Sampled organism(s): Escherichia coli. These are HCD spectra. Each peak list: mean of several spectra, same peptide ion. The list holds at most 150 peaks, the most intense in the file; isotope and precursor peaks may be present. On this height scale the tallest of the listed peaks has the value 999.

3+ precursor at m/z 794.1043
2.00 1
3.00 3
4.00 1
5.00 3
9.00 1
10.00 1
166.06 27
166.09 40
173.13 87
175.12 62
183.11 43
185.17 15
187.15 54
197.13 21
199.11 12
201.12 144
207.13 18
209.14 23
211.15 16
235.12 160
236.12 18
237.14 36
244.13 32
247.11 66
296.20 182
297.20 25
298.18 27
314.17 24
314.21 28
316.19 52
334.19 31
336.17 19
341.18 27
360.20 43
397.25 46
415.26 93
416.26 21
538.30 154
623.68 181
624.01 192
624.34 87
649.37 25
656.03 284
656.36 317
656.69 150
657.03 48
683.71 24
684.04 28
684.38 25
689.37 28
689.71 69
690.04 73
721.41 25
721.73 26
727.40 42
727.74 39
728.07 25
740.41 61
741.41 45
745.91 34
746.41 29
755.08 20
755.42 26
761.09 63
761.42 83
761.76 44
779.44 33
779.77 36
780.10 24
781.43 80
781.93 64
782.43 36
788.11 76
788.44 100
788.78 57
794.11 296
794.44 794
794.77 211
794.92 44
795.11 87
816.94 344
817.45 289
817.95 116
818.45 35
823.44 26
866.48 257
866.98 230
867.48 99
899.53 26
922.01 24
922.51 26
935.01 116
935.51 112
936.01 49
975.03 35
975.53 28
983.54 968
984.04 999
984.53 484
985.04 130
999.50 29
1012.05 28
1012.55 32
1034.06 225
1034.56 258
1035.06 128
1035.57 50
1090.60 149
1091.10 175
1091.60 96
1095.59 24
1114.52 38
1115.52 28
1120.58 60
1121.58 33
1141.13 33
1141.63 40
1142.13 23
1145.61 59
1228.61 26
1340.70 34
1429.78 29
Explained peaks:
175.12	y1 +R
538.30	y4 +YIS
823.44	y7 +AVD
1120.58	y10 +PAE
689.37	y12²⁺ +TR
745.91	y13²⁺ +I
781.43	y14²⁺ +A
816.94	y15²⁺ +A
866.48	y16²⁺ +V
935.01	y17²⁺ +H
983.54	y18²⁺ +P
1034.06	y19²⁺ +T
689.71	y19³⁺
1090.60	y20²⁺ +I
727.40	y20³⁺
1141.13	y21²⁺ +T
761.09	y21³⁺
201.12	b2 +VT
314.21	b3 +I
415.26	b4 +T
649.37	b6 +PH
922.01	b18²⁺
975.03	y18-NH3²⁺
183.11	b2-H2O
296.20	b3-H2O
397.25	b4-H2O
173.13	a2
788.11	precursor-H2O³⁺
794.11	precursor³⁺
199.11	TP internal
207.13	PH-CO internal
209.14	HV-CO internal
235.12	PH internal
237.14	HV internal
298.18	TIT-H2O internal
316.19	TIT internal
334.19	PHV internal
336.17	TPH internal
236.12	PH internal M+1
297.20	b3-H2O M+1
416.26	b4 M+1
690.04	y19³⁺ M+1
727.74	y20³⁺ M+1
728.07	y20³⁺ M+2
746.41	y13²⁺ M+1
761.42	y21³⁺ M+1
761.76	y21³⁺ M+2
781.93	y14²⁺ M+1
782.43	y14²⁺ M+2
788.44	precursor-H2O³⁺ M+1
788.78	precursor-H2O³⁺ M+2
794.44	precursor³⁺ M+1
794.77	precursor³⁺ M+2
795.11	precursor³⁺ M+3
817.45	y15²⁺ M+1
817.95	y15²⁺ M+2
818.45	y15²⁺ M+3
866.98	y16²⁺ M+1
867.48	y16²⁺ M+2
922.51	b18²⁺ M+1
935.51	y17²⁺ M+1
936.01	y17²⁺ M+2
975.53	y18-NH3²⁺ M+1
984.04	y18²⁺ M+1
984.53	y18²⁺ M+2
985.04	y18²⁺ M+3
1034.56	y19²⁺ M+1
1035.06	y19²⁺ M+2
1035.57	y19²⁺ M+3
1091.10	y20²⁺ M+1
1091.60	y20²⁺ M+2
1121.58	y10 M+1
1141.63	y21²⁺ M+1
1142.13	y21²⁺ M+2
Top candidate: VTITPHVAAITRPAEAVDYISR (confidence 99%)
Mods: none; Explained intensity: 79%; Cleavages seen: 14 of 21; Order taken from the database: T11-R12, P13-E15, A16-D18, Y19-S21